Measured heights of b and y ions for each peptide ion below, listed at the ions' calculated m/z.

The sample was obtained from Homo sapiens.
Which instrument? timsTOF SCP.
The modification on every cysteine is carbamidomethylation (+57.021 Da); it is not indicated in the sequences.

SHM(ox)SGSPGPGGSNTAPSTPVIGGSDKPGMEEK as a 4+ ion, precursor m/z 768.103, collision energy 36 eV
484.698 / 0.28 (b11++)
516.187 / 0.65 (b5)
528.214 / 0.83 (b12++)
603.219 / 0.59 (b6)
635.759 / 1.00 (b14++)
690.313 / 0.71 (y6)
700.272 / 0.07 (b7)
722.361 / 0.80 (y14++)
757.293 / 0.16 (b8)
818.408 / 0.33 (y7)
864.927 / 0.71 (y17++)
900.446 / 0.46 (y18++)
911.368 / 0.35 (b10)
968.389 / 0.63 (b11)
1051.507 / 0.17 (y21++)
1055.421 / 0.26 (b12)
1134.510 / 0.75 (y11)

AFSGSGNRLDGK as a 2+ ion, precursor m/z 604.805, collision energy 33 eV
306.145 / 0.73 (b3)
432.245 / 0.41 (y4)
507.220 / 0.76 (b6)
588.346 / 0.99 (y5)
702.389 / 0.40 (y6)
759.411 / 1.00 (y7)
777.364 / 0.52 (b8)
846.443 / 0.65 (y8)
890.448 / 0.26 (b9)
903.464 / 0.46 (y9)
990.496 / 0.77 (y10)
1005.475 / 0.49 (b10)

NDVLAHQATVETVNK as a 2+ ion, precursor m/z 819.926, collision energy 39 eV
230.077 / 0.85 (b2)
261.156 / 0.71 (y2)
329.146 / 0.75 (b3)
442.230 / 0.88 (b4)
461.272 / 0.77 (y4)
513.267 / 0.10 (b5)
590.314 / 0.62 (y5)
650.326 / 0.11 (b6)
689.383 / 0.65 (y6)
778.384 / 0.20 (b7)
790.430 / 0.43 (y7)
849.421 / 0.99 (b8)
861.468 / 1.00 (y8)
989.526 / 0.74 (y9)
1126.585 / 0.73 (y10)
1178.580 / 0.97 (b11)